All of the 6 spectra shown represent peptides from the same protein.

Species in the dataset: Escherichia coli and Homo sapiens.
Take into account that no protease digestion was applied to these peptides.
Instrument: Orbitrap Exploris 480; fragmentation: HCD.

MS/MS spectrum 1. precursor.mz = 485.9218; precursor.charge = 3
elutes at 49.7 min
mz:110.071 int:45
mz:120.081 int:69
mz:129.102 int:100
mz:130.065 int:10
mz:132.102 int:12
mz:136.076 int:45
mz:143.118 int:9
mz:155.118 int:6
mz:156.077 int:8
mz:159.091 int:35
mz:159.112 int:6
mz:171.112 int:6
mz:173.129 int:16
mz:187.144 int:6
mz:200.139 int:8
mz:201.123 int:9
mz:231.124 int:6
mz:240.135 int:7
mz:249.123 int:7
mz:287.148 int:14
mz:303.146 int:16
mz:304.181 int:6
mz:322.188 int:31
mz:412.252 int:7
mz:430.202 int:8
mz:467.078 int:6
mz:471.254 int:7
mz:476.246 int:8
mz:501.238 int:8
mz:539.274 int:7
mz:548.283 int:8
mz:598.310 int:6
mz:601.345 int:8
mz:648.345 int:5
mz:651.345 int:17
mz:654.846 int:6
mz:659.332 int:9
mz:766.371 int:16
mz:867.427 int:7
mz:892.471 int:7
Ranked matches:
- FEKALTDYRAEL - 0.99
Annotated peaks:
120.081  imm F
132.102  y1
136.076  imm Y
249.123  a2
471.254  y4-NH3
476.246  b4
598.310  b10²⁺
651.345  y5
654.846  y11²⁺
766.371  y6
867.427  y7

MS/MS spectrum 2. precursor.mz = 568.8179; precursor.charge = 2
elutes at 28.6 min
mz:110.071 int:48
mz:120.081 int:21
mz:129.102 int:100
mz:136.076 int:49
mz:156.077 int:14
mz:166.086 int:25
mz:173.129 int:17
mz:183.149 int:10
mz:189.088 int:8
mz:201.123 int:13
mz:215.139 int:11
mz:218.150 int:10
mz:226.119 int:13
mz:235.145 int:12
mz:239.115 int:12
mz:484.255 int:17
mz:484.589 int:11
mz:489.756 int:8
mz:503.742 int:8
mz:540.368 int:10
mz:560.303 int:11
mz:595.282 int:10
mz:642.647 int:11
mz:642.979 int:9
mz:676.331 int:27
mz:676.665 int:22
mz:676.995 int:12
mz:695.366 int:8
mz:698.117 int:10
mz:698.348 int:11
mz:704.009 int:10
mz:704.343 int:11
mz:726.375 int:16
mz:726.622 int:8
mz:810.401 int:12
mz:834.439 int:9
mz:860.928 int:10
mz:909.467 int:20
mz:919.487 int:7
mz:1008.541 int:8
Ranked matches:
- KVVDSLYNKA - 0.99
Annotated peaks:
136.076  imm Y
201.123  y2-NH3
218.150  y2
560.303  precursor-NH3²⁺
695.366  y6
810.401  y7
909.467  y8
919.487  b8
1008.541  y9

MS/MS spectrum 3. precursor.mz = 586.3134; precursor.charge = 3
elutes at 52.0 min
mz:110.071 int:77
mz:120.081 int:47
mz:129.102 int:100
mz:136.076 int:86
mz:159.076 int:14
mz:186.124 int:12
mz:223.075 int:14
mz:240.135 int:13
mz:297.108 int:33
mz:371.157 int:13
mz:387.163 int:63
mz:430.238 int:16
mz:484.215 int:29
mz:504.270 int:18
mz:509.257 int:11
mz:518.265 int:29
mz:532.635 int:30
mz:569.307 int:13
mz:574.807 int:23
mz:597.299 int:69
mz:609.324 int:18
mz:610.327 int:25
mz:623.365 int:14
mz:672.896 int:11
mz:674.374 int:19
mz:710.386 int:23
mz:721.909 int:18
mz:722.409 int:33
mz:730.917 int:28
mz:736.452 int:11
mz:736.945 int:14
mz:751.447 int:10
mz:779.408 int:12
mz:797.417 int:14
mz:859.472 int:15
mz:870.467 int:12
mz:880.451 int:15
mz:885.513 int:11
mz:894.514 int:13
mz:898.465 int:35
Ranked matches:
- RDDPIISTHLAKLYD - 0.99
Annotated peaks:
110.071  imm H
136.076  imm Y
297.108  y2
387.163  b3
430.238  y7²⁺
484.215  b4
509.257  b9-H2O²⁺
518.265  b9²⁺
569.307  a5
574.807  b10²⁺
597.299  b5
609.324  y5
610.327  b11²⁺
674.374  b12²⁺
710.386  b6
721.909  b13-H2O²⁺
722.409  y6
730.917  b13²⁺
779.408  b7-H2O
797.417  b7
859.472  y7
870.467  a8
880.451  b8-H2O
898.465  b8

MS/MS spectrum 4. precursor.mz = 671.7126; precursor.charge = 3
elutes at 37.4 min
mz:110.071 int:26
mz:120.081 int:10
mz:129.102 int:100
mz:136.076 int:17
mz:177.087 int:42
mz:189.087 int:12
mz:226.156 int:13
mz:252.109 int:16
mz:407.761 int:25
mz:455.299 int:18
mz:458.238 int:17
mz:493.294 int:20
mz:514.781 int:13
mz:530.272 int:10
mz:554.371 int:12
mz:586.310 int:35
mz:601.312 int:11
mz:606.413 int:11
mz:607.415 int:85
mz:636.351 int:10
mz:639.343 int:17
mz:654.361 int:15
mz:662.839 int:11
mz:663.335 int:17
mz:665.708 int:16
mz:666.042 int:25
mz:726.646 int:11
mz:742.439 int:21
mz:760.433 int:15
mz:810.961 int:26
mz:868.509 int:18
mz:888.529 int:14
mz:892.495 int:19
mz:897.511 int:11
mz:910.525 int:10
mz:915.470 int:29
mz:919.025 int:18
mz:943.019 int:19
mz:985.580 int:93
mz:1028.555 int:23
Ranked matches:
- KTYHALSNLPKARAALTSA - 0.99
Annotated peaks:
110.071  imm H
136.076  imm Y
177.087  y2
189.087  TS internal
226.156  PK internal
458.238  b8²⁺
493.294  y10²⁺
514.781  b9²⁺
530.272  b4
601.312  b5
654.361  b12-NH3²⁺
665.708  precursor-H2O³⁺
666.042  precursor-NH3³⁺
742.439  y15²⁺
760.433  y8
810.961  y16²⁺
868.509  b16²⁺
888.529  y9
892.495  y17²⁺
915.470  b8
919.025  b17²⁺
943.019  y18²⁺
985.580  y10
1028.555  b9

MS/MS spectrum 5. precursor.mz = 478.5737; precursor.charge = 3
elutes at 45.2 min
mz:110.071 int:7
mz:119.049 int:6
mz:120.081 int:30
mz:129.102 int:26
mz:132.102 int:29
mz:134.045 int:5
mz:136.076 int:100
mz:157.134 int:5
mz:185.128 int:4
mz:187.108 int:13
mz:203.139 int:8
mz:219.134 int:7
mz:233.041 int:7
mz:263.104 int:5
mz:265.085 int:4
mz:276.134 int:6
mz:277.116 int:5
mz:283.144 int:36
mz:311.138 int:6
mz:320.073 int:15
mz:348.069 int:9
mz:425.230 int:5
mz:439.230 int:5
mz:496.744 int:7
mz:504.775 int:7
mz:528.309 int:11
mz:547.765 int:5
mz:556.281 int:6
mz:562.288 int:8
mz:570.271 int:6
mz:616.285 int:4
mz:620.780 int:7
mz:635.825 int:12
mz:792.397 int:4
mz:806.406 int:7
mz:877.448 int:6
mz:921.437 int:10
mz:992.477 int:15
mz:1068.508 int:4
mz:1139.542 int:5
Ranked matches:
- YFDTKRYQEAL - 0.99
Annotated peaks:
120.081  imm F
132.102  y1
136.076  imm Y
185.128  y2-H2O
203.139  y2
263.104  FD internal
283.144  a2
311.138  b2
504.775  y8²⁺
562.288  y9²⁺
616.285  b9²⁺
635.825  y10²⁺

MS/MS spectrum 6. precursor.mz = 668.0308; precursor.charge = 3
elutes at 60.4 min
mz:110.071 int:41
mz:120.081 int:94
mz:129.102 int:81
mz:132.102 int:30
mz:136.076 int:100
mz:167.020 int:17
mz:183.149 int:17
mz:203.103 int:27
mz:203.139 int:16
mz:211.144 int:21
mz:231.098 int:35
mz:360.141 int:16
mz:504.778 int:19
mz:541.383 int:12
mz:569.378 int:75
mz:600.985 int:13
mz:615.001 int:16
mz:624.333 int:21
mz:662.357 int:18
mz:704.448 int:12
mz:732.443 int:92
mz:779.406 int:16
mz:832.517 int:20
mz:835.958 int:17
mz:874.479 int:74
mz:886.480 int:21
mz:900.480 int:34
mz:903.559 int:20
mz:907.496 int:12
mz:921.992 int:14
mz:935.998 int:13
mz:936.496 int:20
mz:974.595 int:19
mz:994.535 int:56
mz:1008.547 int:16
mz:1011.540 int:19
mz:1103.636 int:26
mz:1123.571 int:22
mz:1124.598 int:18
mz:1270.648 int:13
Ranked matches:
- RLVSLYFDTKRYQEAL - 0.99
Annotated peaks:
120.081  imm F
132.102  y1
136.076  imm Y
203.139  y2
504.778  y8²⁺
541.383  a5
569.378  b5
662.357  precursor-NH3³⁺
704.448  a6
732.443  b6
779.406  y6
835.958  b13²⁺
900.480  b14²⁺
907.496  y7
935.998  b15²⁺
936.496  b15²⁺ M+1
994.535  b8
1008.547  y8
1123.571  y9
1270.648  y10

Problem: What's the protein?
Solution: 26S proteasome non-ATPase regulatory subunit 11 (PSMD11, O00231, Homo sapiens).

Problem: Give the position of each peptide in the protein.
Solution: RLVSLYFDTKRYQEAL (132-147), YFDTKRYQEAL (137-147), KTYHALSNLPKARAALTSA (175-193), FEKALTDYRAEL (302-313), RDDPIISTHLAKLYD (314-328), KVVDSLYNKA (409-418).

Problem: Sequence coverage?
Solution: 72/422 residues (17%).